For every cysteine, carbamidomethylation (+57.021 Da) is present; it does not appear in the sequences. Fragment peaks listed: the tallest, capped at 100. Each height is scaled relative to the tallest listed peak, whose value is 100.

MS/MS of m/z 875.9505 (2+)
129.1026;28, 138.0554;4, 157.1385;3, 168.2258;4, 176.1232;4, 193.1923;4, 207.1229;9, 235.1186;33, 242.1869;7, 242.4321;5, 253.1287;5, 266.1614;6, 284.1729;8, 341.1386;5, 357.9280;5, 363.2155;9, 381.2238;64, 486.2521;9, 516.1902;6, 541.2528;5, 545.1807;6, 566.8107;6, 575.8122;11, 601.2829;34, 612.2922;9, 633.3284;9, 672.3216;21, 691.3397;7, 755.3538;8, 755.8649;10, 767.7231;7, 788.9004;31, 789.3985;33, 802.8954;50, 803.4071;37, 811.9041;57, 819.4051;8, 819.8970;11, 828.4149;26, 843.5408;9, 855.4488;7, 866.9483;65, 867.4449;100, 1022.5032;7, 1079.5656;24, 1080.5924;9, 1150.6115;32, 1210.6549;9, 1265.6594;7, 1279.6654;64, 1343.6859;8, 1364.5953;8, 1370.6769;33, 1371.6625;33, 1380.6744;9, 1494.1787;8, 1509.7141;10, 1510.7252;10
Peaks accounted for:
129.1026 y(1)-H2O
207.1229 internal PH-CO
235.1186 internal PH
242.1869 b(2)
266.1614 y(2)-H2O
284.1729 y(2)
363.2155 y(3)-H2O
381.2238 y(3)
486.2521 b(4)
541.2528 y(4)
566.8107 y(10)-H2O^2+
575.8122 y(10)^2+
601.2829 b(5)
612.2922 y(5)
633.3284 y(11)^2+
672.3216 b(6)
755.3538 y(13)^2+
802.8954 b(14)^2+
819.4051 y(14)^2+
866.9483 parent-H2O^2+
867.4449 parent-NH3^2+
1079.5656 y(9)
1150.6115 y(10)
1210.6549 b(11)
1265.6594 y(11)
1370.6769 b(12)
1380.6744 y(12)
1509.7141 y(13)
1510.7252 y(13) 13C
Best match: IKEDDAPRTIACPHK (confidence 0.99)
Modified residues: only the fixed ones
Molecular formula: C74H123N23O24S
Monoisotopic mass: 1749.8832 Da
Mass error: +1.9 ppm
Share of listed intensity explained: 60%
Bonds covered: 11 of 14
Observed mass: 1749.886 Da
Residues whose order the peaks leave open: P7-I10

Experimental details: The sample derives from Homo sapiens. Sample conditions: strain: U2OS; treatment: hydroxyurea; time: 24 h; extract: His10-SUMO-2 conjugate purification (denaturing). Peptides were produced with trypsin as the protease. These are HCD spectra.